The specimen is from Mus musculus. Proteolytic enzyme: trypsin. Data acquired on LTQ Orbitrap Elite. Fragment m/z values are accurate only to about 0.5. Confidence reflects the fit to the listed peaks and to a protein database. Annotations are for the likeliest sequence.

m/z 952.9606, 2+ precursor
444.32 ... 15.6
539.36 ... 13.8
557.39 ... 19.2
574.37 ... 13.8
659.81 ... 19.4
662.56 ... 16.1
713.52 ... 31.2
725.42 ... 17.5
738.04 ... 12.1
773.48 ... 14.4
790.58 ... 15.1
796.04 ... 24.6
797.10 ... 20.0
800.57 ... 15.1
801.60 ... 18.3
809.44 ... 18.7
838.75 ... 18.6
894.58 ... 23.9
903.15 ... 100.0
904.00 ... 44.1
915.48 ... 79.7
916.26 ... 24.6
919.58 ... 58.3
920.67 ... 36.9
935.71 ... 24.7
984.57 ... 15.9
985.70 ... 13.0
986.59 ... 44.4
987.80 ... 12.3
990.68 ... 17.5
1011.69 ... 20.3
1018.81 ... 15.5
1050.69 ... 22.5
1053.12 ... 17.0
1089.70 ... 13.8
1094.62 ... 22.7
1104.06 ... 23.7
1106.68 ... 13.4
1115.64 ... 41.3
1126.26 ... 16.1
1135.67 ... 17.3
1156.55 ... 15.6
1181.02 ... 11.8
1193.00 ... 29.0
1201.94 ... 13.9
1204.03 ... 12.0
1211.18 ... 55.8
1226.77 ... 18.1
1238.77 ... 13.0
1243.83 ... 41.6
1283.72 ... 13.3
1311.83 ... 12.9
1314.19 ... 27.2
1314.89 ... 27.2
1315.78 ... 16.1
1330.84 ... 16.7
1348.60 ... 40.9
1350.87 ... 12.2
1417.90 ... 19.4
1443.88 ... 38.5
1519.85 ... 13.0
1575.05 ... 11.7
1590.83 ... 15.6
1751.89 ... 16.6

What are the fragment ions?
444.32,y(4) or b(4)-H2O
539.36,y(5)-H2O
557.39,y(5)
574.37,b(5)-NH3
662.56,b(6)
713.52,y(7)
773.48,b(7)-NH3
790.58,b(7)
796.04,y(15)^2
800.57,y(8)
915.48,y(9)
919.58,b(8)
920.67,b(8) M+1
986.59,y(10)
990.68,b(9)
1115.64,y(11)
1226.77,y(12)-NH3
1243.83,y(12)
1314.89,y(13)
1315.78,y(13) M+1
1348.60,b(13)
1443.88,y(14)
1590.83,y(15)

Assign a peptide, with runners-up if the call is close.
SNIFEAQEADSGVLGTMK(+8), 99%